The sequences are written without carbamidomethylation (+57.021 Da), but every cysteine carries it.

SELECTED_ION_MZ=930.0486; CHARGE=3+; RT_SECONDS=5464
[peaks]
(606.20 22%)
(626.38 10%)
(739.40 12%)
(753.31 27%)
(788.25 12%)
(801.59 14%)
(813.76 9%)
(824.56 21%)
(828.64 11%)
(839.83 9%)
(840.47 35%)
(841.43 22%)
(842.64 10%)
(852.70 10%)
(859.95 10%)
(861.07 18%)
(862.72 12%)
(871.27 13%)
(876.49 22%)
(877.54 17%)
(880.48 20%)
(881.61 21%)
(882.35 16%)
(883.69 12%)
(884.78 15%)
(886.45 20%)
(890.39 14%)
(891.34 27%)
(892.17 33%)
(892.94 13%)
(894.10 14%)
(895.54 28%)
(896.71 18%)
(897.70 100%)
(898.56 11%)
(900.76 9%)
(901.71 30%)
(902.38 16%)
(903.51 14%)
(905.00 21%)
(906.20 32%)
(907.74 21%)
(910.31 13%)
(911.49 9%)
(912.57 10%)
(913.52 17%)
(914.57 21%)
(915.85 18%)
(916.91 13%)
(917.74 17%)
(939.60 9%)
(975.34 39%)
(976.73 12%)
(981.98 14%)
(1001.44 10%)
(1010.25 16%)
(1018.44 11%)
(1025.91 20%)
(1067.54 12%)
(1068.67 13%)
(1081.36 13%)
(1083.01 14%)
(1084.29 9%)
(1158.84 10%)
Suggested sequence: [Gln->pyro-Glu]-QPPS[Phospho]PQGS[Phospho]PEDDTLEQVSFLDSSGK
Conf.: leaning
Measured neutral mass: 2787.124 Da
Ion assignments:
mz,ion
606.20,y(6)
753.31,y(7)
840.47,y(8)
841.43,y(8) M+1
876.49,b(16)-H3PO4 2+ or y(16)-H2O 2+
897.70,precursor-H3PO4 3+
939.60,y(9)
975.34,b(17) 2+
1018.44,b(18) 2+
1067.54,y(10)

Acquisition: The analysed material came from Mus musculus. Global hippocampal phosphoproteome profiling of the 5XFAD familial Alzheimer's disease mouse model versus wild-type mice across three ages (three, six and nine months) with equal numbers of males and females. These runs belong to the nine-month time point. Recorded for this sample: material: hippocampus; time: 9 months of age; extract: TiO2-enriched phosphopeptides. The digesting enzyme was trypsin. The mass spectrometer used was LTQ Orbitrap Elite, with CID as the fragmentation method. Fragment m/z values are accurate only to about 0.5.